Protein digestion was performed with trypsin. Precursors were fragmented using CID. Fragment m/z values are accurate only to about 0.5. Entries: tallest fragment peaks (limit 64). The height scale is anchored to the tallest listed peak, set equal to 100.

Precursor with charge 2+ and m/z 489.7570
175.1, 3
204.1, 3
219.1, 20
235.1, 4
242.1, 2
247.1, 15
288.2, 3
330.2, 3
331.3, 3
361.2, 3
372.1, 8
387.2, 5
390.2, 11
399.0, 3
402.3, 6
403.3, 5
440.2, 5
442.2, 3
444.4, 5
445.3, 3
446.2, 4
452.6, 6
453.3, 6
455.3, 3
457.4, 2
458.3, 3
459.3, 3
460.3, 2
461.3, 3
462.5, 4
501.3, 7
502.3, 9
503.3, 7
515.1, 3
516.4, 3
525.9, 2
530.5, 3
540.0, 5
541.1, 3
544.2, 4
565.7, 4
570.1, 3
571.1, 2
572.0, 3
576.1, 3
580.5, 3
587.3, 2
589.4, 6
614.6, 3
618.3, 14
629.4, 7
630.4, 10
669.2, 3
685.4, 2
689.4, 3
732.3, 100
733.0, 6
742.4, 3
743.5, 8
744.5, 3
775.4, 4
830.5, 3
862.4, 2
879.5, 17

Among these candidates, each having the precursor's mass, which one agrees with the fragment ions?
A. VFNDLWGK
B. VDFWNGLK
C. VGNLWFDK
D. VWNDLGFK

Option A. A count of matched b and y ions gives 11 for A, 2 for B, 3 for C and 4 for D.

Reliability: 0.99
Peaks accounted for: 204.1: y(2); 219.1: a(2); 247.1: b(2); 361.2: b(3); 372.1: y(3)-H2O; 390.2: y(3); 458.3: b(4)-H2O; 589.4: b(5); 618.3: y(5); 732.3: y(6); 775.4: b(6); 862.4: y(7)-NH3; 879.5: y(7)